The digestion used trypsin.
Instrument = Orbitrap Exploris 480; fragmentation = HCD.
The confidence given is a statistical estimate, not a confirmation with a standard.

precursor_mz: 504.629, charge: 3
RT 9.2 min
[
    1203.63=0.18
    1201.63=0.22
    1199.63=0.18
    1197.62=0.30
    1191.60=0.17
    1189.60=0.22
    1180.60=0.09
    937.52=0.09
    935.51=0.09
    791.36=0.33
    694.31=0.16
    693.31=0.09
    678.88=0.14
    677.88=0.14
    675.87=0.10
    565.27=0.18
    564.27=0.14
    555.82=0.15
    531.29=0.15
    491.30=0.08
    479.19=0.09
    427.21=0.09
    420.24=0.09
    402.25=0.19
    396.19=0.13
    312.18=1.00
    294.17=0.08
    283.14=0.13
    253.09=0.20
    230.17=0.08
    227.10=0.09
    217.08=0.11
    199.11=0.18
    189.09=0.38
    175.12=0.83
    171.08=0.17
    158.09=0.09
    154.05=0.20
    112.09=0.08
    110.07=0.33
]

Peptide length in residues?
The peptide is 7 residues long.

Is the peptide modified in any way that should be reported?
Modified: yes (a TMTpro tag on the N-terminus and a TMTpro tag on K2).

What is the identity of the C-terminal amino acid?
The residue is arginine (R).

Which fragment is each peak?
* 112.09 = imm R-17
* 158.09 = y1-17
* 175.12 = y1
* 402.25 = y3
* 420.24 = b1
* 491.30 = b3^2
* 531.29 = y4
* 555.82 = b4^2

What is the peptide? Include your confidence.
(tmtpro)-DK(tmtpro)EEVQR
How sure: 0.98

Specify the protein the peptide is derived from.
Nuclear factor NF-kappa-B p100 subunit (Nfkb2, Q9WTK5), residues 331 to 337 (not unique: other genes encoding it, 1).

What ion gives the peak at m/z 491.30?
The peak at m/z 491.30 is b3^2: the first 3 residues (DKE), charge 2+.

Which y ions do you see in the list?
y1, y3 and y4.